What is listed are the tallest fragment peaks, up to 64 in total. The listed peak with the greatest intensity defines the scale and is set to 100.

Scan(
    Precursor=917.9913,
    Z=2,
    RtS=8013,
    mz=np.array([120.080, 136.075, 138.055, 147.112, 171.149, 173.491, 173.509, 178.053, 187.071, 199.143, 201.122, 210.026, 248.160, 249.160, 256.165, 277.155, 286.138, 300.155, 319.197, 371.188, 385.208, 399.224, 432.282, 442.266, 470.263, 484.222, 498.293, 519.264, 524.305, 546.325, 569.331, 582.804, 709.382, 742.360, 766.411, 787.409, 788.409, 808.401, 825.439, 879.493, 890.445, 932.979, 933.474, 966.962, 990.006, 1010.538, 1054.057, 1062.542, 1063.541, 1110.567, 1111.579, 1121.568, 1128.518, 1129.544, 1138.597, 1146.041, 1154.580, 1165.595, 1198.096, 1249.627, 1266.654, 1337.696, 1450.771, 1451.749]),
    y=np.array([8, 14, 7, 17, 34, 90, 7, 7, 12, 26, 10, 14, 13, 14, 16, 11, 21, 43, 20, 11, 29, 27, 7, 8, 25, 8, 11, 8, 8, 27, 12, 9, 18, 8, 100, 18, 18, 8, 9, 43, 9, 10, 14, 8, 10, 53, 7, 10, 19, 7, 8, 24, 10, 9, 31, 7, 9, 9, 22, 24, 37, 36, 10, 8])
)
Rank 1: VVGELAQQMIGYNLATK
How sure: confident, 99%
Modifications: none
Elemental formula: C81H135N21O25S
Calculated mass: 1833.9659 Da
Precursor error: +1.2 ppm
Cleavages seen: 15 of 16
Taxon: Mus musculus
Neutral mass: 1833.968 Da
Residues whose order the peaks leave open: none
Peak labels:
766.411: y7
1010.538: y9
879.493: y8
300.155: int. GEL
1266.654: y11
1337.696: y12
171.149: a2
1138.597: y10
385.208: b4
546.325: y5
399.224: int. VGEL
199.143: b2
1121.568: y10-17
1249.627: y11-17
286.138: int. VGE
319.197: y3
709.382: y6
147.112: y1
256.165: b3
136.075: imm(Y)
248.160: y2
187.071: int. GE
569.331: b6
498.293: b5
1450.771: y13
825.439: b8
432.282: y4

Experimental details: The sample was obtained from Mus musculus. The protease here was trypsin. MS/MS on Orbitrap Fusion Lumos, fragmentation by HCD.